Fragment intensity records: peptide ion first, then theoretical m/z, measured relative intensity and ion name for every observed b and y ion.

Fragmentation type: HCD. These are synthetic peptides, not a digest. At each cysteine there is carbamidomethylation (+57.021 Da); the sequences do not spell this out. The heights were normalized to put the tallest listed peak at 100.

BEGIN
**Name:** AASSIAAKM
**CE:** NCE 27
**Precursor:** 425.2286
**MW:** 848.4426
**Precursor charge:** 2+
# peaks
[143.081, 61.0] (b2)
[150.058, 21.0] (y1)
[230.114, 10.0] (b3)
[267.159, 6.0] (y5 2+)
[278.153, 30.0] (y2)
[310.675, 2.0] (y6 2+)
[317.146, 4.0] (b4)
[349.190, 21.0] (y3)
[420.228, 57.0] (y4)
[430.230, 14.0] (b5)
[501.267, 3.0] (b6)
[533.312, 29.0] (y5)
[572.304, 2.0] (b7)
[620.344, 32.0] (y6)
[707.376, 100.0] (y7)
[778.413, 15.0] (y8)
END

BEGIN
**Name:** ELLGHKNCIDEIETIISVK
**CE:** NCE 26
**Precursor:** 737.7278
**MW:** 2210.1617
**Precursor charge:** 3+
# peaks
[147.113, 14.7] (y1)
[243.134, 42.7] (b2)
[246.181, 5.9] (y2)
[333.213, 26.5] (y3)
[356.218, 2.9] (b3)
[446.297, 17.7] (y4)
[451.781, 1.5] (y8 2+)
[476.737, 16.2] (b8 2+)
[533.279, 29.4] (b9 2+)
[550.298, 7.4] (b5)
[559.381, 13.2] (y5)
[590.793, 52.9] (b10 2+)
[655.314, 48.5] (b11 2+)
[660.429, 38.2] (y6)
[711.856, 26.5] (b12 2+)
[776.377, 16.2] (b13 2+)
[789.472, 100.0] (y7)
[826.901, 14.7] (b14 2+)
[831.443, 17.7] (y14 2+)
[883.443, 11.8] (b15 2+)
[899.972, 16.2] (y15 2+)
[902.556, 42.7] (y8)
[928.483, 42.7] (y16 2+)
[939.985, 5.9] (b16 2+)
[985.025, 38.2] (y17 2+)
[1031.598, 32.3] (y9)
[1065.551, 5.9] (b9)
[1146.625, 61.8] (y10)
[1180.578, 1.5] (b10)
[1259.709, 2.9] (y11)
[1309.620, 5.9] (b11)
END

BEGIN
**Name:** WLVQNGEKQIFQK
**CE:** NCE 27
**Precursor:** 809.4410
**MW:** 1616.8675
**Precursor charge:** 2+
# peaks
[147.113, 6.0] (y1)
[275.171, 24.0] (y2)
[300.171, 68.0] (b2)
[399.239, 22.0] (b3)
[422.240, 40.0] (y3)
[610.325, 27.0] (y10 2+)
[641.341, 6.0] (b5)
[659.859, 100.0] (y11 2+)
[663.382, 7.0] (y5)
[672.359, 8.0] (b11 2+)
[716.401, 18.0] (y12 2+)
[736.388, 9.0] (b12 2+)
[791.477, 8.0] (y6)
[920.520, 7.0] (y7)
[977.541, 21.0] (y8)
[1083.558, 8.0] (b9)
[1091.584, 36.0] (y9)
[1196.642, 20.0] (b10)
[1219.643, 38.0] (y10)
[1318.711, 35.0] (y11)
[1471.769, 6.0] (b12)
END

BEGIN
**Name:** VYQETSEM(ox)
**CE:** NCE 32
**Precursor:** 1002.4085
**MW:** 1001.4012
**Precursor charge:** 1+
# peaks
[166.053, 93.0] (y1)
[263.139, 55.0] (b2)
[295.096, 61.0] (y2)
[382.128, 48.0] (y3)
[391.198, 100.0] (b3)
[483.176, 64.0] (y4)
[520.240, 50.0] (b4)
[612.218, 9.0] (y5)
[621.288, 14.0] (b5)
[740.277, 10.0] (y6)
[837.362, 7.0] (b7)
END

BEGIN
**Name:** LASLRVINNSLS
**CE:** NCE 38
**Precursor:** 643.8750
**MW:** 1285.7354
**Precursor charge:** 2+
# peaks
[106.050, 11.0] (y1)
[185.128, 100.0] (b2)
[219.134, 33.0] (y2)
[272.160, 20.0] (b3)
[320.711, 4.0] (b6 2+)
[385.245, 22.0] (b4)
[491.296, 8.0] (b9 2+)
[534.812, 8.0] (b10 2+)
[541.346, 57.0] (b5)
[640.414, 53.0] (b6)
[753.498, 64.0] (b7)
[867.541, 92.0] (b8)
[902.505, 11.0] (y8)
[981.584, 61.0] (b9)
[1015.589, 7.0] (y9)
[1068.616, 69.0] (b10)
[1102.621, 28.0] (y10)
[1173.659, 9.0] (y11)
END

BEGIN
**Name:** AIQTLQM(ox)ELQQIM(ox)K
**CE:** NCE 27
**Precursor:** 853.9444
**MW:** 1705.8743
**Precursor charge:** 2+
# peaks
[147.113, 26.0] (y1)
[185.128, 44.0] (b2)
[294.148, 100.0] (y2)
[313.187, 68.0] (b3)
[407.232, 57.0] (y3)
[414.235, 79.0] (b4)
[453.242, 3.0] (y7 2+)
[527.319, 26.0] (b5)
[535.291, 64.0] (y4)
[590.789, 15.0] (y9 2+)
[647.331, 13.0] (y10 2+)
[655.377, 12.0] (b6)
[663.349, 54.0] (y5)
[697.855, 10.0] (y11 2+)
[761.884, 41.0] (y12 2+)
[776.433, 36.0] (y6)
[802.413, 13.0] (b7)
[818.426, 3.0] (y13 2+)
[905.476, 42.0] (y7)
[931.455, 17.0] (b8)
[1044.539, 16.0] (b9)
[1052.511, 65.0] (y8)
[1172.598, 10.0] (b10)
[1180.570, 90.0] (y9)
[1293.654, 37.0] (y10)
[1300.657, 10.0] (b11)
[1394.702, 56.0] (y11)
[1413.741, 7.0] (b12)
[1522.760, 6.0] (y12)
[1560.776, 2.0] (b13)
END

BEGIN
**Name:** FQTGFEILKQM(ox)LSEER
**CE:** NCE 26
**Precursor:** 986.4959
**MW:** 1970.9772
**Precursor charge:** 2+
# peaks
[304.162, 33.3] (y2)
[848.932, 100.0] (y14 2+)
[908.414, 66.7] (y7)
[1036.509, 66.7] (y8)
[1149.593, 33.3] (y9)
END

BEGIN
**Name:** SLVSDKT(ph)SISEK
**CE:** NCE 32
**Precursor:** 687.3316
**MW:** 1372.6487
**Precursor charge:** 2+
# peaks
[147.113, 49.0] (y1)
[201.123, 100.0] (b2)
[276.155, 15.0] (y2)
[300.192, 14.0] (b3)
[363.187, 48.0] (y3)
[502.251, 9.0] (b5)
[537.739, 20.0] (y9 2+)
[563.304, 21.0] (y5)
[587.274, 55.0] (y10 2+)
[630.346, 9.0] (b6)
[872.412, 11.0] (y7)
[1074.471, 51.0] (y9)
[1173.540, 24.0] (y10)
END

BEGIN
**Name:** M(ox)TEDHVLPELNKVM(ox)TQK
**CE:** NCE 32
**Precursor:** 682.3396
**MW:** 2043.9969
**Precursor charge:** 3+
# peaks
[147.113, 34.7] (y1)
[249.090, 25.0] (b2)
[275.171, 6.9] (y2)
[315.613, 4.2] (b5 2+)
[365.147, 20.8] (b6 2+)
[375.713, 13.9] (y6 2+)
[376.219, 18.1] (y3)
[378.133, 4.2] (b3)
[421.689, 12.5] (b7 2+)
[432.734, 20.8] (y7 2+)
[470.216, 6.9] (b8 2+)
[489.276, 26.4] (y8 2+)
[493.160, 11.1] (b4)
[523.254, 22.2] (y4)
[534.737, 11.1] (b9 2+)
[553.797, 4.2] (y9 2+)
[602.324, 62.5] (y10 2+)
[622.323, 68.1] (y5)
[630.219, 43.1] (b5)
[658.866, 27.8] (y11 2+)
[708.400, 6.9] (y12 2+)
[729.287, 59.7] (b6)
[750.418, 27.8] (y6)
[761.882, 6.9] (b13 2+)
[776.929, 19.4] (y13 2+)
[834.443, 11.1] (y14 2+)
[842.371, 100.0] (b7)
[864.461, 50.0] (y7)
[898.964, 13.9] (y15 2+)
[949.488, 5.6] (y16 2+)
[977.545, 13.9] (y8)
[1068.467, 33.3] (b9)
[1106.587, 5.6] (y9)
[1181.551, 11.1] (b10)
[1203.640, 29.2] (y10)
[1295.594, 4.2] (b11)
END

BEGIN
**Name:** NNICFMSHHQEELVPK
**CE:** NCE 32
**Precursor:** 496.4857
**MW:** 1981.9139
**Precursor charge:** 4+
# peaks
[147.113, 13.0] (y1)
[229.093, 13.0] (b2)
[244.166, 100.0] (y2)
[342.177, 7.0] (b3)
[445.556, 2.0] (y11 3+)
[456.318, 4.0] (y4)
[490.264, 10.0] (y8 2+)
[494.578, 13.0] (y12 3+)
[502.208, 1.0] (b4)
[547.922, 21.0] (y13 3+)
[558.793, 6.0] (y9 2+)
[571.237, 1.0] (b9 2+)
[585.361, 3.0] (y5)
[585.617, 2.0] (y14 3+)
[602.309, 18.0] (y10 2+)
[667.830, 15.0] (y11 2+)
[699.788, 3.0] (b11 2+)
[714.403, 3.0] (y6)
[741.364, 13.0] (y12 2+)
[764.309, 2.0] (b12 2+)
[821.379, 12.0] (y13 2+)
[842.462, 2.0] (y7)
[979.521, 4.0] (y8)
[1398.568, 4.0] (b11)
END